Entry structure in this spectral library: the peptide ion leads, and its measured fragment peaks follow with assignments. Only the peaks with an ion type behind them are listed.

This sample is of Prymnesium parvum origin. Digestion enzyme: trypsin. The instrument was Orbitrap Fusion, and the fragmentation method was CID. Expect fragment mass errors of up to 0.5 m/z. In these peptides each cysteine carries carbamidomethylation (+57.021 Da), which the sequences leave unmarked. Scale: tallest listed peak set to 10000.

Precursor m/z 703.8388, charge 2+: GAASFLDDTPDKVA
416.17 | 1644 [b5-18] / 529.26 | 5103 [y5] / 547.33 | 2859 [b6] / 630.37 | 1646 [y6] / 659.34 | 10000 [b13^2+] / 662.27 | 929 [b7] / 694.79 | 8506 [prec-18^2+] / 745.38 | 1104 [y7] / 777.37 | 1638 [b8] / 860.28 | 2166 [y8] /
878.35 | 5176 [b9] / 973.44 | 2710 [y9] / 1090.43 | 1279 [b11] / 1120.57 | 984 [y10] / 1218.61 | 8179 [b12]
Confidence: 99%

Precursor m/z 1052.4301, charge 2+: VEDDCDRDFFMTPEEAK
555.31 | 2855 [y5-18] / 573.26 | 10000 [y5] / 674.40 | 3938 [y6] / 734.28 | 2312 [b6] / 787.51 | 1867 [y7-18] / 805.40 | 4949 [y7] / 823.36 | 2358 [y13^2+] / 880.95 | 2972 [y14^2+] / 938.79 | 3562 [y15^2+] / 1005.48 | 4389 [b8] /
1043.44 | 3415 [prec-18^2+] / 1099.59 | 3017 [y9] / 1100.49 | 1639 [y9 iso1] / 1299.50 | 3167 [b10] / 1370.56 | 3218 [y11] / 1371.57 | 2552 [y11 iso1] / 1430.53 | 8038 [b11] / 1431.64 | 1937 [b11 iso1] / 1513.56 | 2173 [b12-18] / 1531.44 | 7155 [b12] /
1757.65 | 2178 [b14] / 1758.67 | 1850 [b14 iso1] / 1886.54 | 2885 [b15] / 1957.85 | 1736 [b16] / 1958.79 | 1640 [b16 iso1]
Confidence: 99%